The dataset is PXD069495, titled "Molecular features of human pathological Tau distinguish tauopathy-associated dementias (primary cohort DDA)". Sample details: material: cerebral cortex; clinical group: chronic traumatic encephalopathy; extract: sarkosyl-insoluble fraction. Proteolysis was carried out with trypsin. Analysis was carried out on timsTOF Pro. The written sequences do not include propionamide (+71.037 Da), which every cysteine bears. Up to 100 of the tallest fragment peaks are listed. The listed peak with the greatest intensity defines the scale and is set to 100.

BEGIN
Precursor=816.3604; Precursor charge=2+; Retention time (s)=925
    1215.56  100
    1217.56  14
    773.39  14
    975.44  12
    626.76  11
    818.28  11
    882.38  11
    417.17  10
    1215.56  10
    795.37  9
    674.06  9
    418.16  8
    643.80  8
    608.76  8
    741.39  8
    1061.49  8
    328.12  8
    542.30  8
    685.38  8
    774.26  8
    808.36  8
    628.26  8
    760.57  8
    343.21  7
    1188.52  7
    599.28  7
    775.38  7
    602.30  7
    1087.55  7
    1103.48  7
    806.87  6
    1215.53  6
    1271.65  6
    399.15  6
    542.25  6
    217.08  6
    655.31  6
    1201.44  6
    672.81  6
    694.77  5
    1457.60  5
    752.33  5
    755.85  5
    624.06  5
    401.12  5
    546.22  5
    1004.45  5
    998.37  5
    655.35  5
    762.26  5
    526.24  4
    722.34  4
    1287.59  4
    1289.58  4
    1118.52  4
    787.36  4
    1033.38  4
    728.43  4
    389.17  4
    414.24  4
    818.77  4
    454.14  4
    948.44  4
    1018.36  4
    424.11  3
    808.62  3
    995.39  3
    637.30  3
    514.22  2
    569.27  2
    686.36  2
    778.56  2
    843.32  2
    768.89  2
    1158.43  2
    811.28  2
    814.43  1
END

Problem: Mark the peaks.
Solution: [(217.08, "b_2"), (328.12, "b_3-H2O"), (343.21, "y_3"), (399.15, "b_4-H2O"), (414.24, "y_4"), (417.17, "b_4"), (514.22, "b_5"), (542.30, "y_6"), (599.28, "y_14-H2O(2+)"), (628.26, "b_7"), (643.80, "y_15(2+)"), (686.36, "y_8"), (773.39, "y_9"), (1004.45, "y_11"), (1033.38, "b_11"), (1061.49, "y_12"), (1215.56, "y_14"), (1457.60, "b_17")]

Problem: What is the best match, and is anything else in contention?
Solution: ESEAPGGGCSSGGAAPAR
Match confidence: 99%

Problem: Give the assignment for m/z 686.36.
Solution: The peak at m/z 686.36 is the ion y_8, which here means the last 8 residues (SGGAAPAR), charge 1+.

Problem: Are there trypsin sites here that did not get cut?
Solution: Missed cleavages: none.

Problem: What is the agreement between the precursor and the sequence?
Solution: Taking 816.3576 as the calculated m/z, the error equals +3.5 ppm.